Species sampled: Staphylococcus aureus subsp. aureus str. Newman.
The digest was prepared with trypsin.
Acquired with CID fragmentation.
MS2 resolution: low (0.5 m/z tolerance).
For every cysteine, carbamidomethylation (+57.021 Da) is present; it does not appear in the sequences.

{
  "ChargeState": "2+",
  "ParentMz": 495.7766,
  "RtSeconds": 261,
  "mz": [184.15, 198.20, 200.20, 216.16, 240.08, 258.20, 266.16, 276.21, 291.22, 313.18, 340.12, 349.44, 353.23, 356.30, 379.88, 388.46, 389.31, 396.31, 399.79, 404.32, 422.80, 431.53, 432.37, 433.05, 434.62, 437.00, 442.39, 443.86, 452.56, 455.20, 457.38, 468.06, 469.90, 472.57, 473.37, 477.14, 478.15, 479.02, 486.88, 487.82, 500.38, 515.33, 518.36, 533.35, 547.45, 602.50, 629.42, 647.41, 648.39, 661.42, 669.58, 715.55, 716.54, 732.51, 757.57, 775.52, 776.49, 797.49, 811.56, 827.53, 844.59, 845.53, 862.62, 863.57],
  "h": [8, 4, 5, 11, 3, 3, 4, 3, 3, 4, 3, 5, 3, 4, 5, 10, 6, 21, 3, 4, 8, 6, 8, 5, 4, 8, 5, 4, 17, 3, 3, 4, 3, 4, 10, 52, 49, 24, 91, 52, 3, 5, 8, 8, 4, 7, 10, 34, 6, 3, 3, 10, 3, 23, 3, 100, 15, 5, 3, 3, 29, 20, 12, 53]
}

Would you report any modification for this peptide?
No reportable modification.

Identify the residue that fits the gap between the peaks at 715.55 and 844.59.
A residue mass of 129.04, that of glutamate (E), matches the observed gap of 129.04.

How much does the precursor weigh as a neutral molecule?
989.539 Da, from (m/z − 1.00728) × 2.

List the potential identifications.
* SKKEELEK 99%

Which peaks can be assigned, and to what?
y2: 276.21
y3: 389.31
y4: 518.36
y5: 647.41
y6: 775.52
y6++: 388.46
y7++: 452.56
b2: 216.16
b4: 473.37
b5: 602.50
b6: 715.55
b7: 844.59
y2-H2O: 258.20
y4-H2O: 500.38
y5-H2O: 629.42
y6-H2O: 757.57
b2-H2O: 198.20
b7-NH3: 827.53
precursor-H2O++: 486.88
y5 iso1: 648.39
b6 iso1: 716.54
y6 iso1: 776.49
b7 iso1: 845.53

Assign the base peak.
That's y6 at m/z 775.52, in other words the last 6 residues (KEELEK), charge 1+.

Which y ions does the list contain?
y2, y3, y4, y5, y6 and y7.